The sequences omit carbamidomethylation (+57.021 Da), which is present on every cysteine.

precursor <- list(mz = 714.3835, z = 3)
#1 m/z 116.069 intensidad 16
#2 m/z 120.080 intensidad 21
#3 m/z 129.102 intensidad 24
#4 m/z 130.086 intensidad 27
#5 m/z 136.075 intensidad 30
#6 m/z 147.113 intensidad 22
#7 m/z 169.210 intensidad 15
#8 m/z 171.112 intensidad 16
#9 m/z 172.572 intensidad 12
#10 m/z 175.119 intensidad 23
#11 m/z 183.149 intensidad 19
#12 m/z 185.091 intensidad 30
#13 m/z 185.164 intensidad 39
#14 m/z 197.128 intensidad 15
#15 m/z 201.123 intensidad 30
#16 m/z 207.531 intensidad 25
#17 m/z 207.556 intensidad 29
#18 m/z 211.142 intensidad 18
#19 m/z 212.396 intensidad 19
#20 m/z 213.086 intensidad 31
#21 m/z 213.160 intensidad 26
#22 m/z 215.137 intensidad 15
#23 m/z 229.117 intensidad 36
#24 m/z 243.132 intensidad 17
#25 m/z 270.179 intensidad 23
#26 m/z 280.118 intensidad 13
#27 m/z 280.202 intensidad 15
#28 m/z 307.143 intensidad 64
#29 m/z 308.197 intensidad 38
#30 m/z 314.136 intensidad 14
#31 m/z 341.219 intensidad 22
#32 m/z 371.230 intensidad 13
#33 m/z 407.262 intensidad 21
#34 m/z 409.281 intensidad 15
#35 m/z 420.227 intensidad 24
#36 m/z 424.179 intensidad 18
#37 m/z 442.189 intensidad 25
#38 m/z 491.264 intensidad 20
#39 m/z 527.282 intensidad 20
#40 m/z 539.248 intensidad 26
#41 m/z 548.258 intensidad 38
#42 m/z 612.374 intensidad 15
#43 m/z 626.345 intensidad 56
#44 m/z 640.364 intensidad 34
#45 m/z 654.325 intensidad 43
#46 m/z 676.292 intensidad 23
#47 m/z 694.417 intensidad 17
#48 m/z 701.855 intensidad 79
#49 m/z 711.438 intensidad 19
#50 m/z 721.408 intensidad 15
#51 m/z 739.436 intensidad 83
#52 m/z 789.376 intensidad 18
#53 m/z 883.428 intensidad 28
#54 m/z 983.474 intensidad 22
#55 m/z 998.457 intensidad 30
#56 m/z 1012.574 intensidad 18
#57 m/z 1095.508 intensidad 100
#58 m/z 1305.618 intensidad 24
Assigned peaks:
147.113	y1+ +K
307.143	y2+ +C
420.227	y3+ +L
491.264	y4+ +A
654.325	y5+ +Y
883.428	y7+ +TQ
998.457	y8+ +D
1095.508	y9+ +P
548.258	y9++
701.855	y12++ +PPL
213.160	b2+ +VL
270.179	b3+ +G
341.219	b4+ +A
626.345	b7+ +VEG
739.436	b8+ +L
129.102	y1-H2O+
130.086	y1-NH3+
539.248	y9-H2O++
185.164	a2+
711.438	a8+
171.112	internal LG
183.149	internal LP-CO
185.091	internal PD-CO
201.123	internal VE-CO
211.142	internal LP
213.086	internal PD
229.117	internal VE
308.197	internal LPP
314.136	internal PDT
442.189	internal PDTQ
676.292	internal PDTQYA
136.075	imm. Y
Proposed peptide: VLGAVEGLPPLPDTQYALCK - almost certain, 99%
Modified residues: only the fixed ones
Mass error: +2.3 ppm
Intensity explained: 69%
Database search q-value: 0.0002
Observed mass: 2140.129 Da

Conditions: Enzyme: trypsin. Instrument: Q Exactive; fragmentation: HCD.